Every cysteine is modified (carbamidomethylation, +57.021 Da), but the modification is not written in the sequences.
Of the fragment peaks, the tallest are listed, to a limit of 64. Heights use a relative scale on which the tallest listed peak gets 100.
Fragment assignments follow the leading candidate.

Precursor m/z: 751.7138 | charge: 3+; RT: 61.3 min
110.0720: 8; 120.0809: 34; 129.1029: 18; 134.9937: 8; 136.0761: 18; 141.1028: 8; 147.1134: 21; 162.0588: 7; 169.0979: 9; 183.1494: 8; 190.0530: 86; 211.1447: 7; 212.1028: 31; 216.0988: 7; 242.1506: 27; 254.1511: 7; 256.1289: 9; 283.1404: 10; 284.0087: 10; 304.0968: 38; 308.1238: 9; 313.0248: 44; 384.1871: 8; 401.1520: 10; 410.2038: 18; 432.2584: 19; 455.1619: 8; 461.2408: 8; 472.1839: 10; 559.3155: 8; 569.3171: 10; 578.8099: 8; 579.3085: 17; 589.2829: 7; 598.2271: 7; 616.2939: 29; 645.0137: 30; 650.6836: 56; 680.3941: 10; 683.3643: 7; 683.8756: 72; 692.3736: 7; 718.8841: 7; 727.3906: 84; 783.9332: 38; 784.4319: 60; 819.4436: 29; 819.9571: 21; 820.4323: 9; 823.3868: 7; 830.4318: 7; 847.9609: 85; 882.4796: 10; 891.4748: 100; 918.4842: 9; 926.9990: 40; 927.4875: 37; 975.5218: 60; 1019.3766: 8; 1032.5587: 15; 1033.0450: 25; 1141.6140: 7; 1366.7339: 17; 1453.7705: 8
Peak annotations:
147.1134 y1
578.8099 y11^2
1366.7339 y13
683.8756 y13^2
1453.7705 y14
727.3906 y14^2
783.9332 y15^2
819.4436 y16^2
847.9609 y17^2
891.4748 y18^2
926.9990 y19^2
975.5218 y20^2
650.6836 y20^3
1032.5587 y21^2
190.0530 b1
304.0968 b2
401.1520 b3
472.1839 b4
129.1029 y1-H2O
718.8841 y14-NH3^2
882.4796 y18-H2O^2
918.4842 y19-NH3^2
455.1619 b4-NH3
598.2271 b6-H2O
162.0588 a1
141.1028 internal-PA-CO
169.0979 internal-PA
183.1494 internal-PL-CO
211.1447 internal-PL
212.1028 internal-NP
216.0988 internal-NT
242.1506 internal-GAL
256.1289 internal-PAS
283.1404 internal-NPA
384.1871 internal-PASGA
784.4319 y15^2 isotope
Possible peptides: {"[+42.0106]-M[+15.9949]NPASGALSPLPRPNGTANTTK": 0.99}
PTMs: acetylation on the N-terminus and oxidation on M1; Molecular formula: C94H157N29O33S; Theoretical neutral mass: 2252.1219 Da; Precursor mass error: -1.0 ppm; Species: Homo sapiens; Order not fixed by the main ion series: P10-L11, P12-T21

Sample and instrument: Sample origin: Homo sapiens. The digest was prepared with trypsin. Frag. method: HCD.